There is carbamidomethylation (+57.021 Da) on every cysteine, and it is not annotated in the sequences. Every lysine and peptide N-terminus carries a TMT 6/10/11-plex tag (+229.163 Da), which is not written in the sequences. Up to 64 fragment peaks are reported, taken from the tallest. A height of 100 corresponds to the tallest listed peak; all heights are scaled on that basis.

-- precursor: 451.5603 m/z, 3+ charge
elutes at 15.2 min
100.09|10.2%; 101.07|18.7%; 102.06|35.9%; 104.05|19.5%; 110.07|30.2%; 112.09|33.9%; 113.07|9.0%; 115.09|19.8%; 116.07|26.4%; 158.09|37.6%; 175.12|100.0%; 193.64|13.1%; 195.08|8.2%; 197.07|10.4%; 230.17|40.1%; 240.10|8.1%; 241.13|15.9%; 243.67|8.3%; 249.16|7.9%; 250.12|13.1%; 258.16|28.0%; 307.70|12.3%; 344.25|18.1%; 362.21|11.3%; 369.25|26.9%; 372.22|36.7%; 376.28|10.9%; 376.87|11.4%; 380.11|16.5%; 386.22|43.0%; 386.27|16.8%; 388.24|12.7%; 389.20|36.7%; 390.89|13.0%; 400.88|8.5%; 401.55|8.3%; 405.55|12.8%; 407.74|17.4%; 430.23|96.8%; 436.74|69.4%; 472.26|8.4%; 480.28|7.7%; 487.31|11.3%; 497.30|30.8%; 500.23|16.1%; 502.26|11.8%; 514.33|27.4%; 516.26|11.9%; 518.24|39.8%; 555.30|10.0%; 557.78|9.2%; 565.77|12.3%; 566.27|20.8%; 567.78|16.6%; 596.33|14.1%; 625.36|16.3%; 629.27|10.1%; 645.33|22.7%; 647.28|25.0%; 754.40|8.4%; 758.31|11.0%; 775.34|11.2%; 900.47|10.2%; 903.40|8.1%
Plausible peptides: {"RQQEEMM(ox)R": "85%", "RQQEEM(ox)MR": "15%"}
These differ only in where the modification sits.
Molecular formula: C50[13C]4H94N17[15N]O18S2
Calculated mass: 1351.6539 Da
Precursor mass error: +3.8 ppm
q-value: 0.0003
Measured neutral mass: 1351.659 Da
Residues whose order the peaks leave open: Q3-E4
Labelled peaks (top candidate): y1 = 175.12, b1 = 386.27, b1++ = 193.64, b2 = 514.33, b4++ = 386.22, b5 = 900.47, b6++ = 516.26, y1-NH3 = 158.09, y2-CH4SO = 258.16, y3-CH4SO = 389.20, y4-CH4SO = 518.24, y5-CH4SO = 647.28, y6-CH4SO = 775.34, y7-CH4SO = 903.40, b2-NH3 = 497.30, b2-NH3++ = 249.16, b3-NH3 = 625.36, b4-NH3 = 754.40, parent-CH4SO+++ = 430.23, imm Q = 101.07, imm E = 102.06, imm M = 104.05, imm R-NH3 = 112.09, intact tag = 230.17

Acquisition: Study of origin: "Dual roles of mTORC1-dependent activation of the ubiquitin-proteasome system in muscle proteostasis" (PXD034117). The biological source of the sample is Mus musculus. Recorded for this sample: material: skeletal muscle. Digested with trypsin. Which instrument? Q Exactive HF.